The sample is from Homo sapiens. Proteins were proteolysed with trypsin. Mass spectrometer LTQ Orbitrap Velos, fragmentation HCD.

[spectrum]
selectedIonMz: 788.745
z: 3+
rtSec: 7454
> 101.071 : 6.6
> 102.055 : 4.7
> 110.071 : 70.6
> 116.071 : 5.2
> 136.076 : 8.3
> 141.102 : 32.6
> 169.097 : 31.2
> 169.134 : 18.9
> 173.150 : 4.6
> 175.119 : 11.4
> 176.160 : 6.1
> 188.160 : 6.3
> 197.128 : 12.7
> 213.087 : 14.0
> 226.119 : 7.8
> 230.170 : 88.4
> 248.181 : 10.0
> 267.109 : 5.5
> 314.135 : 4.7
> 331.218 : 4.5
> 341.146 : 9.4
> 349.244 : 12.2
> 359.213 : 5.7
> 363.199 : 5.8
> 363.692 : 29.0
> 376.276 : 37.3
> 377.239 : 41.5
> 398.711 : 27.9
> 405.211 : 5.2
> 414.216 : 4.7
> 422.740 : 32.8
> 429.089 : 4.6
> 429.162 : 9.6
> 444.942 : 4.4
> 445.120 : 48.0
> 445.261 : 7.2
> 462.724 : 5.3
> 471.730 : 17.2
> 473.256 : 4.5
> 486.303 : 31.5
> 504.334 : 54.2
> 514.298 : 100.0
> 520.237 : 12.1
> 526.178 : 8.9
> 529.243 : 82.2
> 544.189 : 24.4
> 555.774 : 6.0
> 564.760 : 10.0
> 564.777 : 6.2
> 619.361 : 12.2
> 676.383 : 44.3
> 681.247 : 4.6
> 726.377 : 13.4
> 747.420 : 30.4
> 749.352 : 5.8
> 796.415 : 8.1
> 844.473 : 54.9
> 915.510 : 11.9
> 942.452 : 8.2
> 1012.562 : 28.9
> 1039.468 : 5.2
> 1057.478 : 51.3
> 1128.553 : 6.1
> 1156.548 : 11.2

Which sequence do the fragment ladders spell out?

The 3+ precursor ion, m/z 788.745, has neutral mass 2363.213 Da.

Stepping through the y ions from the C-terminus, beginning from water plus a proton (19.018):
y1 376.276: +357.258 = K(+229.16)
y2 504.334: +128.058 = Q
y3 619.361: +115.027 = D
y4 676.383: +57.022 = G
y5 747.420: +71.037 = A
y6 844.473: +97.053 = P
y7 915.510: +71.037 = A
y8 1012.562: +97.052 = P
From the last y ion to the intact peptide (MH+): 1351.66 = an unresolved gap

From a start of one proton (1.007), the b ions read from the N-terminal end:
b1 377.239: +376.232 = F with the terminal +229.16
b2 514.298: +137.059 = H
b4 726.377: +212.079 = a gap that may be D + P (this step gives no order)
b6 942.452: +216.075 = a gap that may be D + T, or E + S (this step gives no order)
b7 1057.478: +115.026 = D
b8 1156.548: +99.070 = V

Given the precursor mass, the b ion at 1156.548 and the y ion at 1012.562 break bonds that are 196.12 apart: a gap that may be P + V (this step gives no order)

Result: (+229.16)-FH{212.079}{216.075}DV{196.12}PAPAGDQK(+229.16), incomplete where a mass is shown.

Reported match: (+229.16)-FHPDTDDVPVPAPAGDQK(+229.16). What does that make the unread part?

212.079 Da is PD, whose residues add up to 212.080.
216.075 Da is TD, whose residues add up to 216.075.
196.12 Da is PV, whose residues add up to 196.121.
Peptide mass: 2363.216 Da (calculated).

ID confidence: firm
Assigned peaks:
Q immonium 101.071
H immonium 110.071
int(PA-CO) 141.102
int(PA) 169.097
int(VP-CO) 169.134
int(VP) 197.128
int(PD) 213.087
int(PAG) 226.119
cleaved tag 230.170
int(PDT) 314.135
int(PAGD) 341.146
a1 349.244
b4++ 363.692
y1 376.276
b1 377.239
b5-H2O++ 405.211
b5++ 414.216
y6++ 422.740
int(PDTD) 429.162
b6-H2O++ 462.724
b6++ 471.730
a2 486.303
y2 504.334
b2 514.298
b7-H2O++ 520.237
b7++ 529.243
int(PDTDD) 544.189
y3 619.361
y4 676.383
b4 726.377
y5 747.420
y6 844.473
y7 915.510
b6 942.452
y8 1012.562
b7-H2O 1039.468
b7 1057.478
a8 1128.553
b8 1156.548